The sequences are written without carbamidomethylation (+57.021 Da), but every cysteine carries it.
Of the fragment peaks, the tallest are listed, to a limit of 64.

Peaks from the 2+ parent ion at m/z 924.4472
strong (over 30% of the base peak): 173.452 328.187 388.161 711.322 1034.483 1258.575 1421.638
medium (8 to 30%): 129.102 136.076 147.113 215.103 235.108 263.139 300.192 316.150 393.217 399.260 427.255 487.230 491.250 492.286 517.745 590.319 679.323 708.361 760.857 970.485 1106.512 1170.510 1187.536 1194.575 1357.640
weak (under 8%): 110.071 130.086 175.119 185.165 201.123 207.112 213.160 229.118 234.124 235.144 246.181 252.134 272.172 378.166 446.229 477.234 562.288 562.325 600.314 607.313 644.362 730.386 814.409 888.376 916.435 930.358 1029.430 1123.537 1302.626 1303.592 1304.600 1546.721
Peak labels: 328.19 [b3] | 1034.48 [y9] | 711.32 [y12++] | 1421.64 [y12] | 388.16 [internal YAH(ox)] | 1258.58 [y11] | 1170.51 [y10-NH3] | 1357.64 [y12-CH4SO] | 427.26 [b4] | 136.08 [immonium Y] | 970.49 [y9-CH4SO] | 393.22 [y3] | 487.23 [internal VYAH(ox)] | 492.29 [y4] | 129.10 [y1-H2O] | 679.32 [y12-CH4SO++] | 1194.58 [y11-CH4SO] | 1187.54 [y10] | 147.11 [y1] | 215.10 [b2] | 399.26 [a4] | 708.36 [y6] | 263.14 [internal VY] | 760.86 [y13++] | 235.11 [internal YA] | 491.25 [internal DIVY] | 300.19 [a3] | 316.15 [internal TDV] | 517.75 [y9++] | 590.32 [b5] | 607.31 [y5] | 246.18 [y2] | 185.17 [internal IV-CO] | 229.12 [internal DI] | 235.14 [internal VY-CO] | 110.07 [immonium H] | 213.16 [internal IV] | 1123.54 [y10-CH4SO] | 201.12 [internal DI-CO] | 814.41 [b7] | 130.09 [y1-NH3] | 207.11 [internal YA-CO] | 644.36 [y6-CH4SO] | 562.33 [a5]
First choice: VDIVYAH(ox)PNDTDVM(ox)VK
Assignment confidence: 0.90
Chemical formula: C80H126N20O28S
Theoretical neutral mass: 1846.8771 Da
Share of listed intensity explained: 84%
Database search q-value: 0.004
From protein: L-asparagine amidohydrolase (ansA, A0AA86AQI4)
Protein positions: 236-251
Taxon: Sulfurospirillum multivorans
Precursor neutral mass: 1846.880 Da

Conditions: The study covers Sulfurospirillum multivorans and Sulfurospirillum cavolei NBRC 109482. Sample conditions: material: cells; extract: crude extract, short SDS gel cleanup. Protein digestion was performed with trypsin. Mass spectrometer: Orbitrap Fusion. Fragmentation method: HCD.